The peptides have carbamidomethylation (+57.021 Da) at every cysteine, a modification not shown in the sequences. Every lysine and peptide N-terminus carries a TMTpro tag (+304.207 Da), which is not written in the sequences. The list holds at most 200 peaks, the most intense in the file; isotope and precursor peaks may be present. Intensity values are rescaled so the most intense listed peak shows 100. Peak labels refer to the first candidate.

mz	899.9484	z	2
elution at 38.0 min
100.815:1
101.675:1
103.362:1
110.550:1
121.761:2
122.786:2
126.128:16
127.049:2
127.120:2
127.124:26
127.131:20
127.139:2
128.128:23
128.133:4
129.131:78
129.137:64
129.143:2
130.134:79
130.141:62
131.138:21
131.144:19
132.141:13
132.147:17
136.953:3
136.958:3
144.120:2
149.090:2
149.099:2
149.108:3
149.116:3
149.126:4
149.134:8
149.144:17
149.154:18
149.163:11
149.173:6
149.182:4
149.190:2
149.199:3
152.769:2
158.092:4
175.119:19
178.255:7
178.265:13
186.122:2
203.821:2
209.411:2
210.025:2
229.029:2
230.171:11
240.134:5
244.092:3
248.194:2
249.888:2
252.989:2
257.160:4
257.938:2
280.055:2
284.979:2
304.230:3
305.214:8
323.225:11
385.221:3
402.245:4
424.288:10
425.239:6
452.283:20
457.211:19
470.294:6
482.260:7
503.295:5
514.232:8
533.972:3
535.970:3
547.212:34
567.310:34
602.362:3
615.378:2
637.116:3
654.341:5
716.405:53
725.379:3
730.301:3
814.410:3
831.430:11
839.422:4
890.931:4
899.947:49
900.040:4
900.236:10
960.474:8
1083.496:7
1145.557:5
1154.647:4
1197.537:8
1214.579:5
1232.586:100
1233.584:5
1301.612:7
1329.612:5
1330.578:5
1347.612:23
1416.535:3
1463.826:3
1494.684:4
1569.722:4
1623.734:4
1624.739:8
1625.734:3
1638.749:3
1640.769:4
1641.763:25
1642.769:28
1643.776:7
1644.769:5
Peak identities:
126.13 → reporter ion
127.12 → reporter ion
127.12 → reporter ion
127.13 → reporter ion
127.14 → reporter ion
128.13 → reporter ion
128.13 → reporter ion
129.13 → reporter ion
129.14 → reporter ion
129.14 → reporter ion
130.13 → reporter ion
130.14 → reporter ion
131.14 → reporter ion
131.14 → reporter ion
132.14 → reporter ion
132.15 → reporter ion
158.09 → y1-NH3
175.12 → y1
244.09 → int NE
257.16 → y2-NH3
305.21 → tag ion
385.22 → y3-NH3
402.25 → y3
424.29 → a1
452.28 → b1
503.30 → y4
567.31 → b2
602.36 → y5
654.34 → b3
716.41 → y6
725.38 → b4
814.41 → y7-NH3
831.43 → y7
839.42 → b5
899.95 → precursor(2+)
960.47 → y8
1083.50 → b7
1145.56 → y10
1197.54 → b8
1214.58 → y11-H2O
1232.59 → y11
1233.58 → y11 13C
1329.61 → y12-H2O
1330.58 → y12-NH3
1347.61 → y12
Top hit: FN(deam)SANEDNVTQVR 0.99
PTMs: deamidation on N2; Chemical formula: C69[13C]7H120N20[15N]2O28; Matched intensity: 68%; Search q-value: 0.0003; From protein: Catalase (Cat, P24270); Organism: Mus musculus

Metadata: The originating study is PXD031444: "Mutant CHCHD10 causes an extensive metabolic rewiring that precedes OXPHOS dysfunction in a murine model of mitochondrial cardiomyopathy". The sample was sourced from Mus musculus. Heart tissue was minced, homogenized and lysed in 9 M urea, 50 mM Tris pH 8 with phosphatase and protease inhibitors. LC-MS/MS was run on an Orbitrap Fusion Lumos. Cleaved with trypsin. Peptides were fragmented with HCD and the spectra were recorded on Orbitrap Fusion Lumos.